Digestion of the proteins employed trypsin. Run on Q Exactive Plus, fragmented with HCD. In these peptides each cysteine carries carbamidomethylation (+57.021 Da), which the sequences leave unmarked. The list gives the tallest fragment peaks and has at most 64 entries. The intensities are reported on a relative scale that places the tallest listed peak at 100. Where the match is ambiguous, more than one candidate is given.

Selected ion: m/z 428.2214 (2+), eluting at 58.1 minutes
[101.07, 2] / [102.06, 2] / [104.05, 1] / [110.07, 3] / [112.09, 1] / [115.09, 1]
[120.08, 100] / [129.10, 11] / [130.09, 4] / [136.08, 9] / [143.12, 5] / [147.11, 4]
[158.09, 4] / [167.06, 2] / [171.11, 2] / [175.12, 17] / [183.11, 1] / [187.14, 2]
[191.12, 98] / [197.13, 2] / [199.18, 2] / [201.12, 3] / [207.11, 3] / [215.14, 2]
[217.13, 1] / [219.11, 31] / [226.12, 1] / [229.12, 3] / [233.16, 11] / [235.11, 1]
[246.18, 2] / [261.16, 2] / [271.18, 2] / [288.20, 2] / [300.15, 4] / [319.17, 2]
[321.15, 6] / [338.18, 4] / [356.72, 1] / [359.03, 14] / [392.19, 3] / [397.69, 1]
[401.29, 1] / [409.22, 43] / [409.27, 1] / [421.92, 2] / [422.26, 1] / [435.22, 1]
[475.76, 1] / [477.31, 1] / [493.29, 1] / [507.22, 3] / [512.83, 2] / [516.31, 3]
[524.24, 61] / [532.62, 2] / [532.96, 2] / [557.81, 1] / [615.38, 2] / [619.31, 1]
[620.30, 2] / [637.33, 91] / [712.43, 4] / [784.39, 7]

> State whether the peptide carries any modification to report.
No.

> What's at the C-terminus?
R, arginine.

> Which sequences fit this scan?
- AFLDAYR (prob. 0.99)

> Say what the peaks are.
imm F 120.08; a2 191.12; y5 637.33; y4 524.24; y3 409.22; b2 219.11; y1 175.12; internal FL-CO 233.16; imm Y 136.08; y6 784.39; y2-NH3 321.15; y2 338.18; y1-NH3 158.09; internal LDA 300.15; y4-NH3 507.22; internal LD 229.12; internal LD-CO 201.12; internal AY-CO 207.11; y3-NH3 392.19; y5 2+ 319.17; internal FL 261.16; y5-NH3 620.30; imm R-NH3 112.09; y5-H2O 619.31; internal AY 235.11
Probably co-isolated: QSIDKPVDILR/3 at m/z 428.58, with y2 288.20; y3 401.29; y4 516.31; y5 615.38; y6 712.43